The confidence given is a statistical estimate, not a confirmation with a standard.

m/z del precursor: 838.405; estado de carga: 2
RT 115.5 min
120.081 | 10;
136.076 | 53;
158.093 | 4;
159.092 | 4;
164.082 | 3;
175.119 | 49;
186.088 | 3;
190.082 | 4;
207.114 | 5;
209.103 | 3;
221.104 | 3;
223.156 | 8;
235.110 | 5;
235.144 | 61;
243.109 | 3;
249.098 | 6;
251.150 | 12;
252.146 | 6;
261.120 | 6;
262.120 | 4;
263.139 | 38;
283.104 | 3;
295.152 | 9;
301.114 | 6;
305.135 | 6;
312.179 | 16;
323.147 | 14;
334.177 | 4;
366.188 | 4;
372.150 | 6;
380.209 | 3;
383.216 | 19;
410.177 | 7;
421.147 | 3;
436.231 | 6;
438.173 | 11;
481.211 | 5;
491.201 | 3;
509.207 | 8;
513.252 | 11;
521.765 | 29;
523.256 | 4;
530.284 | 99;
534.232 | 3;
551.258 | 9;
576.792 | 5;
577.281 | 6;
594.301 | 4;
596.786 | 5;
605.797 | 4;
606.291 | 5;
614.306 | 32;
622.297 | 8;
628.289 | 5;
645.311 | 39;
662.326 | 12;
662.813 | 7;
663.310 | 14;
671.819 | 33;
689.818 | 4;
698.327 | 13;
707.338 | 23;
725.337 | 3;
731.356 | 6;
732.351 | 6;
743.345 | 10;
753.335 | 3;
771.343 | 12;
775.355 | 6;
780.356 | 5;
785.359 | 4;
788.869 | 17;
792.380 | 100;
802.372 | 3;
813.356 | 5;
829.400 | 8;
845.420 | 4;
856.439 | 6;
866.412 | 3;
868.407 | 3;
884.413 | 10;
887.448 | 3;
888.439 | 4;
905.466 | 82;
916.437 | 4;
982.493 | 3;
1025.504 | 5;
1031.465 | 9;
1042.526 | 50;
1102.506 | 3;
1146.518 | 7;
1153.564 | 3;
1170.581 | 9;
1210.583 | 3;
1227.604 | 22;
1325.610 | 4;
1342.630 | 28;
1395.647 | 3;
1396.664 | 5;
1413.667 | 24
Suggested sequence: VYAN(+0.98)GQHLFDFAHR (99%)
Modified residues: deamidation on N4
Molecular formula: C77H106N22O21
Theoretical neutral mass: 1674.7903 Da
Explained intensity: 85%
Protein's organism: Homo sapiens
Stretches of unproven order: none
Assigned peaks:
- 175.12: y1
- 312.18: y2
- 383.22: y3
- 530.28: y4
- 645.31: y5
- 792.38: y6
- 905.47: y7
- 1042.53: y8
- 521.77: y8^2
- 1170.58: y9
- 1227.60: y10
- 614.31: y10^2
- 1342.63: y11
- 671.82: y11^2
- 1413.67: y12
- 707.34: y12^2
- 788.87: y13^2
- 263.14: b2
- 334.18: b3
- 771.34: b7
- 1146.52: b10
- 158.09: y1-NH3
- 295.15: y2-NH3
- 366.19: y3-NH3
- 513.25: y4-NH3
- 628.29: y5-NH3
- 775.36: y6-NH3
- 887.45: y7-H2O
- 888.44: y7-NH3
- 1025.50: y8-NH3
- 1153.56: y9-NH3
- 576.79: y9-H2O^2
- 577.28: y9-NH3^2
- 1210.58: y10-NH3
- 605.80: y10-NH3^2
- 1325.61: y11-NH3
- 662.81: y11-H2O^2
- 663.31: y11-NH3^2
- 1395.65: y12-H2O
- 698.33: y12-H2O^2
- 780.36: y13-NH3^2
- 753.34: b7-H2O
- 866.41: b8-H2O
- 235.14: a2
- 743.35: a7
- 829.40: precursor-H2O^2
- 186.09: internal GQ
- 207.11: internal YA-CO
- 209.10: internal AH
- 223.16: internal HL-CO
- 235.11: internal YA
- 251.15: internal HL
- 301.11: internal N(+0.98)GQ
- 323.15: internal GQH
- 372.15: internal AN(+0.98)GQ
- 436.23: internal GQHL
- 438.17: internal N(+0.98)GQH
- 481.21: internal FDFA
- 523.26: internal LFDF
- 120.08: immonium F
- 136.08: immonium Y

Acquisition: Sample species: Homo sapiens. The sample: material: colon mucosa biopsy (sigmoid); clinical group: ulcerative colitis (non-inflamed tissue); method: nanoLC C18, Q Exactive Plus, positive DDA, label-free. The digesting enzyme was trypsin. Fragmentation used: HCD.